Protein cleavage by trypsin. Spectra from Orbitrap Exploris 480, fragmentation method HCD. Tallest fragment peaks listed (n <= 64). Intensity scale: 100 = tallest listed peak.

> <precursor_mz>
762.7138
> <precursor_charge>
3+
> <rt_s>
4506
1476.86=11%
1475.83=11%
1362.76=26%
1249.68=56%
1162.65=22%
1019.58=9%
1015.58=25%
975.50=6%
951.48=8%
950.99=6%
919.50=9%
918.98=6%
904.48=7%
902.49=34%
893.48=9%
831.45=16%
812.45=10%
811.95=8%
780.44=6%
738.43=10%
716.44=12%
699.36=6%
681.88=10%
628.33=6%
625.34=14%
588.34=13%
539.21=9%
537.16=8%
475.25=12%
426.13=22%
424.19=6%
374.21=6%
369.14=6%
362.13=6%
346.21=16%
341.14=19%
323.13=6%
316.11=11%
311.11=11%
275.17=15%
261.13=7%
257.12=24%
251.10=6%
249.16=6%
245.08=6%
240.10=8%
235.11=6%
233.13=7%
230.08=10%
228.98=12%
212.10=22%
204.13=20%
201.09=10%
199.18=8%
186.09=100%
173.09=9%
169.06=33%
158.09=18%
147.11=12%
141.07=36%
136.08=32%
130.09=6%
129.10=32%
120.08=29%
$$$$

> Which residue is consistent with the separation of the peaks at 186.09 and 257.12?
For a gap of 71.03, the match is alanine (A), with residue mass 71.04.

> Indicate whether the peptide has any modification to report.
The answer is yes: oxidation on M7.

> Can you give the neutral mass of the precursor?
Evaluating 3 × (m/z − 1.00728) gives 2285.120 Da.

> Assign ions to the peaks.
- 147.11: y1 +K
- 204.13: y2 +G
- 275.17: y3 +A
- 346.21: y4 +A
- 475.25: y5 +E
- 588.34: y6 +L
- 716.44: y7 +K
- 831.45: y8 +D
- 902.49: y9 +A
- 1015.58: y10 +L
- 1162.65: y11 +F
- 1249.68: y12 +S
- 625.34: y12 2+
- 1362.76: y13 +L
- 681.88: y13 2+
- 1475.83: y14 +L
- 738.43: y14 2+
- 811.95: y15 2+ +M(ox)
- 893.48: y16 2+ +Y
- 950.99: y17 2+ +D
- 186.09: b2 +AN
- 257.12: b3 +A
- 129.10: y1-H2O
- 130.09: y1-NH3
- 169.06: b2-NH3
- 240.10: b3-NH3
- 369.14: b4-NH3
- 158.09: a2
- 173.09: int(AE-CO)
- 201.09: int(AE)
- 233.13: int(M(ox)L-CO)
- 235.11: int(SF)
- 245.08: int(ED)
- 261.13: int(M(ox)L)
- 311.11: int(YM(ox))
- 316.11: int(AED)
- 374.21: int(M(ox)LL)
- 424.19: int(YM(ox)L)
- 426.13: int(DYM(ox))
- 120.08: F immonium
- 136.08: Y immonium
- 812.45: y15 2+ iso1
- 951.48: y17 2+ iso1

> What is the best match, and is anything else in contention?
ANAEDYM(ox)LLSFLADKLEAAGK [99%]

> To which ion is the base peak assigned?
The signal at m/z 186.09 is annotated b2: the first 2 residues (AN), charge 1+.

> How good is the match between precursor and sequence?
The m/z calculates to 762.7156, so the error is -2.4 ppm.

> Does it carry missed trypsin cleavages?
After K15; 1 in total.